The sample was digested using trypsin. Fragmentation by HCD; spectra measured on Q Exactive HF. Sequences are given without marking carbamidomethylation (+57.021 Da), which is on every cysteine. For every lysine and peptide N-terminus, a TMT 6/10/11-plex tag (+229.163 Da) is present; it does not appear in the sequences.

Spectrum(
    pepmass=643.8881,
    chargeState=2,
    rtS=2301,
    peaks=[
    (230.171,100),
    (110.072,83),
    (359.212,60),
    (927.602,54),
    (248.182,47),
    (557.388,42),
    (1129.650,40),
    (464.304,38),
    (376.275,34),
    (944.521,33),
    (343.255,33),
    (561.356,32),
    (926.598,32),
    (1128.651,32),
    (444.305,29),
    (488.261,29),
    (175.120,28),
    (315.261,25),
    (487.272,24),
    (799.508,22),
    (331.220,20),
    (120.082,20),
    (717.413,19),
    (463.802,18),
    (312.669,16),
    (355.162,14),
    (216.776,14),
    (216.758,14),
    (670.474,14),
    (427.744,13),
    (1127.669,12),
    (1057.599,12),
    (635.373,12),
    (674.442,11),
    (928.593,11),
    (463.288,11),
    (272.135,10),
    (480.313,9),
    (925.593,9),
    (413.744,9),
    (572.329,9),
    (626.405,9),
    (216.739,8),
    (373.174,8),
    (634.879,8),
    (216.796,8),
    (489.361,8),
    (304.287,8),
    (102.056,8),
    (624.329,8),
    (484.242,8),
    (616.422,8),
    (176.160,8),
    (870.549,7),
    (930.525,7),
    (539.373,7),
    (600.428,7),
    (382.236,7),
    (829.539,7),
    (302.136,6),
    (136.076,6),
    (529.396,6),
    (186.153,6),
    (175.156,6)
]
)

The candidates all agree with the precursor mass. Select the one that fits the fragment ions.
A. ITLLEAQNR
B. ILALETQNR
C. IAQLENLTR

(A)
b and y ions with a match: 9 for A, 4 for B and 3 for C.

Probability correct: 0.99
Peak assignments: 230.171 (cleaved tag), 557.388 (b3), 944.521 (y8), 343.255 (b1), 444.305 (b2), 488.261 (y4), 175.120 (y1), 315.261 (a1), 799.508 (b5), 670.474 (b4), 635.373 (precursor-17^2+), 272.135 (y2-17), 634.879 (precursor-18^2+), 102.056 (E immonium), 870.549 (b6), 539.373 (b3-18), 529.396 (a3)